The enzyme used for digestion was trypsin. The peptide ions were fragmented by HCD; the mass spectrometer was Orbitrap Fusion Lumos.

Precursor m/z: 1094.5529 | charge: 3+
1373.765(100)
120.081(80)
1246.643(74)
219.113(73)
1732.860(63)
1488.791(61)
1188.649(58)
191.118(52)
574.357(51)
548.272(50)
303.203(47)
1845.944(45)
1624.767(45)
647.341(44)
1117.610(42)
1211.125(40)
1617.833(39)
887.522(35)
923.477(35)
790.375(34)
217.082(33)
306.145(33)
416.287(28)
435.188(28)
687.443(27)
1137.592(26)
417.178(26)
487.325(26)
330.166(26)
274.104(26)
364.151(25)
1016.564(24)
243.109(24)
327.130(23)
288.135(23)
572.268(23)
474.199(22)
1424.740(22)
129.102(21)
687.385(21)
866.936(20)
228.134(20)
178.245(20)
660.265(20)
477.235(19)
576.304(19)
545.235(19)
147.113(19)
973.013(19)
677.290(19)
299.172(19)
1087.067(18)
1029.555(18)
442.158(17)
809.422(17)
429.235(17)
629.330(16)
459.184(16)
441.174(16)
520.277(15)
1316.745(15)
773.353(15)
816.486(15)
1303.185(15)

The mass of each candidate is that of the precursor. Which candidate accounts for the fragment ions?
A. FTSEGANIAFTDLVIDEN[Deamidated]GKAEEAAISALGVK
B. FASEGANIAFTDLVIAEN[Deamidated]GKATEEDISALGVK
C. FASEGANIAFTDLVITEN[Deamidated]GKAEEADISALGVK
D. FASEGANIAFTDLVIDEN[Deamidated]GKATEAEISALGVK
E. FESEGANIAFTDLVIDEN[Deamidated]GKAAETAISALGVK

D. Matched b and y ions: 6 for A, 22 for B, 22 for C, 33 for D and 7 for E.

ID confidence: firm, 99%
Explained peaks:
ion	m/z
y14	1373.765
imm. F	120.081
y24(2+)	1246.643
b2	219.113
y17	1732.860
y15	1488.791
y12	1188.649
a2	191.118
y6	574.357
y3	303.203
y18	1845.944
y11	1117.610
y23(2+)	1211.125
y16	1617.833
y9	887.522
y18(2+)	923.477
b8	790.375
int. SE	217.082
b3	306.145
y4	416.287
b4	435.188
y7	687.443
y22(2+)	1137.592
b4-18	417.178
y5	487.325
int. TDL	330.166
int. SEG	274.104
int. FTD	364.151
y10	1016.564
int. GAN	243.109
b3-18	288.135
b5-18	474.199
y1-18	129.102
y14(2+)	687.385
y17(2+)	866.936
int. NI	228.134
b7-17	660.265
int. FTDL	477.235
b6-18	545.235
y1	147.113
y19(2+)	973.013
b7	677.290
int. ANI	299.172
y21(2+)	1087.067
y20(2+)	1029.555
y16(2+)	809.422
int. TDLV	429.235
y13	1316.745
b8-17	773.353
y8	816.486
y25(2+)	1303.185